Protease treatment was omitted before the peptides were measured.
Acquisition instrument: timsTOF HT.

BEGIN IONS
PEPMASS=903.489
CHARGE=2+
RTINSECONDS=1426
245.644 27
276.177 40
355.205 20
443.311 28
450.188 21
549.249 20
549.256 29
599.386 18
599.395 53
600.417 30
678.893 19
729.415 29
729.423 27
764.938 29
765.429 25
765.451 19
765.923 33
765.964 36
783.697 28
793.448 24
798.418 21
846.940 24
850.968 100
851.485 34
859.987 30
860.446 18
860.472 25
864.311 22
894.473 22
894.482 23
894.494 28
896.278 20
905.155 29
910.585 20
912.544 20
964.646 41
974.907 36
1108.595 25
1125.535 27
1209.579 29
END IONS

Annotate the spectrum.
450.188: y5 | 549.249: y6 | 798.418: y16++ | 846.940: y17++ | 599.395: b5 | 678.893: b13++ | 729.423: b14++ | 764.938: b15++ | 793.448: b16++ | 850.968: b17++ | 765.451: b7-H2O | 894.482: precursor-H2O++

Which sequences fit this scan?
LPLFKPSASTSKVTAGDS
Confidence: 99%

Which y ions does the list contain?
y5, y6, y16 and y17.

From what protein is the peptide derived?
Electrogenic aspartate/glutamate antiporter SLC25A13, mitochondrial (Slc25a13, Q9QXX4), residues 659 to 676.

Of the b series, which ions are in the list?
b5, b13, b14, b15, b16 and b17.

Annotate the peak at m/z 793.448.
Assignment for m/z 793.448: b16++, i.e. the first 16 residues (LPLFKPSASTSKVTAG), charge 2+.